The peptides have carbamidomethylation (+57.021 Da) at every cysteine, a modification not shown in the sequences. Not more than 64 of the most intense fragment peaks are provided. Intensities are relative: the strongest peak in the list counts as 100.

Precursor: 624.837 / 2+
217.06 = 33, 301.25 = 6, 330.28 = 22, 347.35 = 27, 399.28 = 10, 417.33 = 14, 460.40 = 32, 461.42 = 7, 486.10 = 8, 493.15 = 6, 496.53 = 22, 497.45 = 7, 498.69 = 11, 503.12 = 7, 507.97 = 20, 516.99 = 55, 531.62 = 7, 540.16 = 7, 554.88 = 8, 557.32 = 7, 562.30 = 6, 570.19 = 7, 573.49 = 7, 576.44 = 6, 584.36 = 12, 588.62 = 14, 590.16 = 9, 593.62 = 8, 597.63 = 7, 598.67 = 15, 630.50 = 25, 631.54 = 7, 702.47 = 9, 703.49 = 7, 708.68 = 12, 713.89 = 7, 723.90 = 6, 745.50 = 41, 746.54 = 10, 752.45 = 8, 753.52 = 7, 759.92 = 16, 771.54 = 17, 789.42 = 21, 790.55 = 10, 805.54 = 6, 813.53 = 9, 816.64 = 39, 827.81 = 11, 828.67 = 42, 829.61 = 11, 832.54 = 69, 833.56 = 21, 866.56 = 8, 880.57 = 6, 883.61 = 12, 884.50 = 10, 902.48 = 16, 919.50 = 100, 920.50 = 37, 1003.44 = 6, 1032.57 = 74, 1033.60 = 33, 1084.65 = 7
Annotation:
347.35 y3
460.40 y4
573.49 y5
630.50 y6
745.50 y7
832.54 y8
919.50 y9
1032.57 y10
516.99 y10++
217.06 b2
417.33 b4
789.42 b8
902.48 b9
1003.44 b10
507.97 y10-H2O++
399.28 b4-H2O
1084.65 b11-H2O
330.28 b3 or y3-NH3
461.42 y4 isotope
631.54 y6 isotope
746.54 y7 isotope
790.55 b8 isotope
833.56 y8 isotope
920.50 y9 isotope
1033.60 y10 isotope
Rank 1: SELSSDGILTVK
Match confidence: near certain
Formula: C53H93N13O21 | Monoisotopic mass: 1247.6609 Da | Explained intensity: 63% | Bonds covered: 9 of 11 | Source protein: CG7409 (Dmel\CG7409, Q9VSA9) | Protein positions: 118-129 | Precursor neutral mass: 1247.659 Da | Stretches of unproven order: S1-E2, V11-K12

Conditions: organism=Drosophila melanogaster. Protease for the digest: trypsin. Acquired on LTQ Orbitrap Velos with CID. Fragment m/z values are accurate only to about 0.5.